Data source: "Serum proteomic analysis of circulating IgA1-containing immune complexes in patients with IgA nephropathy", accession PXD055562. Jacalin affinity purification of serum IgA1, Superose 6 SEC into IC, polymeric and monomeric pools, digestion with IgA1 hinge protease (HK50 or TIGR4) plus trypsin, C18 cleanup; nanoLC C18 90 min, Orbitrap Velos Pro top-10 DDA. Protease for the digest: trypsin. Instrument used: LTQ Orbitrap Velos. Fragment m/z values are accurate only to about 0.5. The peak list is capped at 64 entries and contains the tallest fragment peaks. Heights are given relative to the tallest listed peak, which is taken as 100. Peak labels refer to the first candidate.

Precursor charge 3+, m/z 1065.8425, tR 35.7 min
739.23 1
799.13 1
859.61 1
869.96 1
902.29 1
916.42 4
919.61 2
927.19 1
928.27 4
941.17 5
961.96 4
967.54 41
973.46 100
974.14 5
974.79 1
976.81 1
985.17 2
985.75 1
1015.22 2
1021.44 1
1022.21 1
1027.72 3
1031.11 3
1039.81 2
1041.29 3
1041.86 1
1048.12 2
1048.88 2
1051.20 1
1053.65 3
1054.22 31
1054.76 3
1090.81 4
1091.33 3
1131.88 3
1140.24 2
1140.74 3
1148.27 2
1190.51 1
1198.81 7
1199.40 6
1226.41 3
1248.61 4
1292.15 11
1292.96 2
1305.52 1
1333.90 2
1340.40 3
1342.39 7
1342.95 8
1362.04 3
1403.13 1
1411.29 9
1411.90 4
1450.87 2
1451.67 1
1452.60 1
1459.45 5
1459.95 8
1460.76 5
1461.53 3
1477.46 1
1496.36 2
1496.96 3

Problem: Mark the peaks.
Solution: y10 = 916.42, y27-H2O 3+ = 967.54, y27 3+ = 973.46, y20 2+ = 1091.33, b19 2+ = 1140.74, y23 2+ = 1248.61, y24 2+ = 1292.15, y25 2+ = 1342.95, b24 2+ = 1362.04, y26 2+ = 1411.29, y27 2+ = 1459.95, b27 2+ = 1496.96

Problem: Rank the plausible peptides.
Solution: NYPHTSVTDVTQNNFHNYFGGSEIVVAGK (almost certain, 99%)

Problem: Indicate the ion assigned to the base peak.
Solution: At m/z 973.46 the ion is y27 3+, which denotes the last 27 residues (PHTSVTDVTQNNFHNYFGGSEIVVAGK), charge 3+.

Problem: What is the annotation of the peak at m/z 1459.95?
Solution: m/z 1459.95 is labelled y27 2+, which refers to the last 27 residues (PHTSVTDVTQNNFHNYFGGSEIVVAGK), charge 2+.